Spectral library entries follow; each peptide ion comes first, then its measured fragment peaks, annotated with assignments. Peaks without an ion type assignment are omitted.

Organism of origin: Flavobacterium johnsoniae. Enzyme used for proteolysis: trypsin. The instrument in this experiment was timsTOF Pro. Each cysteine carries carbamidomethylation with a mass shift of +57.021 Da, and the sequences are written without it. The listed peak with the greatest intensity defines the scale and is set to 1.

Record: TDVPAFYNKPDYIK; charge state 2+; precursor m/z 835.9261
260.1930 <0.02> = y2
413.2028 <0.01> = b4
423.2584 <0.03> = y3
479.2318 <0.01> = internal PAFY
484.2459 <0.01> = b5
489.2318 <0.02> = internal PDYI
631.3097 <0.08> = b6
635.3394 <0.08> = y5
678.3540 <0.48> = y11^2
721.3667 <0.04> = internal PAFYNK
763.4358 <0.02> = y6
877.4786 <0.06> = y7
1040.5363 <0.09> = y8
1187.6080 <0.08> = y9
1258.6538 <0.02> = y10
1259.6486 <0.02> = y10 iso1
1355.7008 <0.85> = y11
1411.6443 <0.01> = b12
1454.7651 <0.17> = y12
1569.7996 <0.02> = y13
1670.8430 <1.00> = precursor
ID confidence: confident, 99%